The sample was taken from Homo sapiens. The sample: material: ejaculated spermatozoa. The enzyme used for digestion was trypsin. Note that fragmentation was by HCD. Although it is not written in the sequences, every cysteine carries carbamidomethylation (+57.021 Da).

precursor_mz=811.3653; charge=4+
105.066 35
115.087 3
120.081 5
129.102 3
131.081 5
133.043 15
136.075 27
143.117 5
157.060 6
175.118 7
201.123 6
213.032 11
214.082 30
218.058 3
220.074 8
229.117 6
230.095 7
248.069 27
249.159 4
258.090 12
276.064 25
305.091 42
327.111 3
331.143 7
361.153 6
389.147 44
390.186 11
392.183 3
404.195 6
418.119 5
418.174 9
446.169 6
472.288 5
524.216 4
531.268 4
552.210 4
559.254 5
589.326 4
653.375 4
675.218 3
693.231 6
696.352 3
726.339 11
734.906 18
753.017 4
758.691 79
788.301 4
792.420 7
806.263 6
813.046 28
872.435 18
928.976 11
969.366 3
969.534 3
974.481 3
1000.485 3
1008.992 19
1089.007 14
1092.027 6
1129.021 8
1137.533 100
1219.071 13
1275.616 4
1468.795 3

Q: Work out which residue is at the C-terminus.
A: Arginine, symbol R.

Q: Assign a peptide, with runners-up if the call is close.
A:
1) SCGLCDLYPCCLCDYKLYCLRPSLR (prob. 0.99)

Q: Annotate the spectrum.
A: 133.04 is imm C(cam), 136.08 is imm Y, 175.12 is y1+, 201.12 is internal SL, 218.06 is internal CG, 220.07 is a2+, 229.12 is internal DL, 230.10 is internal PC-CO, 248.07 is b2+, 258.09 is internal PC, 276.06 is internal CD, 305.09 is b3+, 331.14 is internal CGL, 389.15 is internal LCD, 392.18 is internal DLY, 418.12 is internal PCC, 418.17 is b4+, 446.17 is internal GLCD, 472.29 is y4+, 552.21 is internal CDLY, 589.33 is y9++, 653.38 is y10++, 675.22 is b6-H2O+, 693.23 is b6+, 726.34 is y16+++, 734.91 is y11++, 758.69 is y17+++, 788.30 is b7-H2O+, 792.42 is y12++, 806.26 is internal PCCLCD, 813.05 is y18+++, 872.44 is y13++, 928.98 is y14++, 1000.49 is y15-NH3++, 1008.99 is y15++, 1089.01 is y16++, 1129.02 is y17-NH3++, 1137.53 is y17++, 1219.07 is y18++, 1275.62 is y19++, 1468.80 is y11+

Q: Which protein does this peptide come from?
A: Outer dense fiber protein 1 (ODF1, Q14990), residues 64 to 88.

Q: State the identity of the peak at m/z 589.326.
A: You are looking at y9++ at m/z 589.326, which corresponds to the last 9 residues (LYCLRPSLR), charge 2+.